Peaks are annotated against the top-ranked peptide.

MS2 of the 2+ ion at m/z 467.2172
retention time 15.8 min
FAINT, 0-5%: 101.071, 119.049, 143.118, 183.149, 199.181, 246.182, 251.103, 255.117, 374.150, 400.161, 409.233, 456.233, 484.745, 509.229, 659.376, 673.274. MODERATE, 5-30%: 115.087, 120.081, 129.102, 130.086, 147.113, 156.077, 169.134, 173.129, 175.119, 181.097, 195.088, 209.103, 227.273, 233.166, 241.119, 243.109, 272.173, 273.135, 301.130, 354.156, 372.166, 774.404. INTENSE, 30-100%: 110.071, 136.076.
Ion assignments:
101.071 imm Q
110.071 imm H
120.081 imm F
156.077 y1
233.166 a2
243.109 y2
374.150 y3
673.274 y6
Proposed peptides:
1. LFNGQMSH 55%
2. anything else 45%
Measured neutral mass: 932.420 Da

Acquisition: Protease: trypsin. Fragmentation = HCD.